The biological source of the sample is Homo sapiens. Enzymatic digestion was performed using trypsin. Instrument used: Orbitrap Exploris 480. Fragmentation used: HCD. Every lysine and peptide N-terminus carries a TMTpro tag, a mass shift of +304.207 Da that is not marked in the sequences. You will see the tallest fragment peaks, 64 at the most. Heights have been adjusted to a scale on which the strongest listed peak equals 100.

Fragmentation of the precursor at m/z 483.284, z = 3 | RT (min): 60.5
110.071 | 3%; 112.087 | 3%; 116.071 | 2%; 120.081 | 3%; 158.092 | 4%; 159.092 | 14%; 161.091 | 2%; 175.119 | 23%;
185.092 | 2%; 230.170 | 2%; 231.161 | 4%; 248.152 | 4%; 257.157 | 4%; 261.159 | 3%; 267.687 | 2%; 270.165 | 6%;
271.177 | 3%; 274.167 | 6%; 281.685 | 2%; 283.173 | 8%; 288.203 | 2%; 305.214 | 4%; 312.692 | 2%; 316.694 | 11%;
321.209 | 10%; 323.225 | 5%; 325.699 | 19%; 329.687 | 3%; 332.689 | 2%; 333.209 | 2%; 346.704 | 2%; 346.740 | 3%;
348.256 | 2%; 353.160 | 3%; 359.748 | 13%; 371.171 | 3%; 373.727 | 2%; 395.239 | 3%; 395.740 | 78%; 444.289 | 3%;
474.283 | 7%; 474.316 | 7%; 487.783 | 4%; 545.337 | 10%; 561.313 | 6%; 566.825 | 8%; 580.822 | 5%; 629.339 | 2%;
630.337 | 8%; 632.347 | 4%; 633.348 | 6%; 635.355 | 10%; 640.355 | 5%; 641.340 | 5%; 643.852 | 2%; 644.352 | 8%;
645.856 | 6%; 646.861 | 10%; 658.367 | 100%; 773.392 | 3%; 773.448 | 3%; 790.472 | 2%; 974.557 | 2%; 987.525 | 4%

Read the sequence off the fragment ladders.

The neutral mass calculated from the precursor m/z 483.284 and charge 3+ is 1446.830 Da.

y series, reading in from the C-terminus, initial value water plus a proton (19.018):
y1 175.119: +156.101 = R
y2 288.203: +113.084 = L/I
y3 474.283: +186.080 = W
y4 561.313: +87.030 = S
y5 658.367: +97.054 = P
y6 773.392: +115.025 = D
y8 987.525: +214.133 = a gap that may be L/I + T (this step gives no order)
From the final y ion to the whole peptide (MH+): 460.31 = R with the terminal +304.21

b series, reading in from the N-terminus, initial value a proton (1.007):
b? 790.472: +789.465 = a gap, not read here
b? 974.557: +184.085 = a gap that may be P + S (this step gives no order)
Step from the final b ion to the whole peptide (MH+ - H2O): 455.27 = a gap, not read here

Reading, N- to C-terminus: R(214.133 Da)DPSWLR (unresolved stretches are given as masses). Each L may be isoleucine.

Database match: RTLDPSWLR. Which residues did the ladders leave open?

The gap of 214.133 is TL, calculated 214.132.
Calculated mass 1446.827 Da; observed 1446.830 Da.

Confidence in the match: very strong
Identified fragments: 658.367 is y5; 395.740 is b4^2; 175.119 is y1; 159.092 is immonium W; 545.337 is b2-NH3; 474.283 is y3; 561.313 is y4; 641.340 is y5-NH3; 580.822 is b7^2; 640.355 is y5-H2O; 487.783 is b6^2; 231.161 is b1^2; 305.214 is intact tag; 158.092 is y1-NH3; 987.525 is y8; 329.687 is y5^2; 371.171 is internal-PSW; 112.087 is immonium R-NH3; 353.160 is internal-PSW-H2O; 773.392 is y6; 773.448 is b4-NH3; 271.177 is y2-NH3; 790.472 is b4; 974.557 is b6; 281.685 is b2^2; 185.092 is internal-PS; 288.203 is y2